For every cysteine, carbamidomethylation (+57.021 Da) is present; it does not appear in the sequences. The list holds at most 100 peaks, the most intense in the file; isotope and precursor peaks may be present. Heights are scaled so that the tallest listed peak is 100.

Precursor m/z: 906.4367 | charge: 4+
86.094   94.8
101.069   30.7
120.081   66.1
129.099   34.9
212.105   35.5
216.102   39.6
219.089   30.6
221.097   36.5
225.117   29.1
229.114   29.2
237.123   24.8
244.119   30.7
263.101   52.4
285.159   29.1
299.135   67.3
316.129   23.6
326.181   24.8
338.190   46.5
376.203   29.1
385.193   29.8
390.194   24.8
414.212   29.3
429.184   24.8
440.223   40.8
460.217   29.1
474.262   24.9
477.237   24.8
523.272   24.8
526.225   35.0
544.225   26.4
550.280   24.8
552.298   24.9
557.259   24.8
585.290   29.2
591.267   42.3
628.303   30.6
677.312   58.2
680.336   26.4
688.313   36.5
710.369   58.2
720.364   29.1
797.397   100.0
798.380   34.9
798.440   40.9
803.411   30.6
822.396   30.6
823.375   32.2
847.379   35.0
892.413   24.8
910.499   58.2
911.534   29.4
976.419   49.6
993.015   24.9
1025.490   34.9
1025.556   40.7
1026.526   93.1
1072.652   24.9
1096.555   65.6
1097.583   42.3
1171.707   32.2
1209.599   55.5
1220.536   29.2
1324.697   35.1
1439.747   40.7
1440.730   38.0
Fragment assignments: y2+ (338.19); y5+ (710.37); y6+ (797.40); y7+ (910.50); y9+ (1096.56); y12++ (720.36); b5+ (544.23); b11+ (1220.54); y6-H2O++ (390.19); b8-H2O+ (823.38); internal-PNS (299.14); immonium L/I (86.09); immonium F (120.08)
Putative peptide: MNPNSPSITYDISQLFDFIDDLADLSCLVYR
Reliability: 60%

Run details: The sample was obtained from Homo sapiens. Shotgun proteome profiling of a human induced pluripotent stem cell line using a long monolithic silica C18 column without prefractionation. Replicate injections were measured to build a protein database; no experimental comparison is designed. Tryptic peptides from 4 µg cell lysate, injected onto 2 m monolithic silica C18 capillary column (100 µm i.d.), 8 h gradient at 500 nL/min, TripleTOF 5600. Proteins were digested with trypsin. MS/MS acquired on TripleTOF 5600.